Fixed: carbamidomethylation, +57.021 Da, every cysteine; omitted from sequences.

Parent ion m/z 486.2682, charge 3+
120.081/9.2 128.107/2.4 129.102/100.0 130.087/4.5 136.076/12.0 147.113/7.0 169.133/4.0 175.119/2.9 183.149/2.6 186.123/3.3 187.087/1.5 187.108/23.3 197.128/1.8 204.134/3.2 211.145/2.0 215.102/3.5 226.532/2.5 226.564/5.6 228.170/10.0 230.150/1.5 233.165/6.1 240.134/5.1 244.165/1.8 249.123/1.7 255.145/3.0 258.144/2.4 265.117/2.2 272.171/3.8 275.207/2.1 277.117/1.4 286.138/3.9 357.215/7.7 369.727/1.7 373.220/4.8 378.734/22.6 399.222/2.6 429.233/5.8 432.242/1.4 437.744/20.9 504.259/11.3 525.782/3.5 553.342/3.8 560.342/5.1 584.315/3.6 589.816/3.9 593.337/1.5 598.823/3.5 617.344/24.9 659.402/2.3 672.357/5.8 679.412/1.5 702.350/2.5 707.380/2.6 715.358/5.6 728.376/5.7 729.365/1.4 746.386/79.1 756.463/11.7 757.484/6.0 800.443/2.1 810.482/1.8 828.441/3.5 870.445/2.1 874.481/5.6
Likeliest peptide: LFEQEKEHLRK
P(correct): 90%
Modifications: none
Chemical formula: C65H105N19O19
Calculated monoisotopic mass: 1455.7834 Da
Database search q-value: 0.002
Precursor neutral mass: 1455.783 Da
Order taken from the database: E3-E5, K6-R10
Interpreted peaks:
y1-H2O	129.102
imm. F	120.081
y1	147.113
a2	233.165
y10++	672.357
y1-NH3	130.087
y9-H2O++	589.816
y8-NH3++	525.782
y9++	598.823
y6	810.482

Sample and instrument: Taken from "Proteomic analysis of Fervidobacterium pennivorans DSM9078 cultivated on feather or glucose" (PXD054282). In terms of species, the sample is from Fervidobacterium pennivorans DSM 9078. Sample conditions: strain: DSM 9078; genome: CP003260. Protein digestion was performed with trypsin. Acquisition instrument: Orbitrap Exploris 480.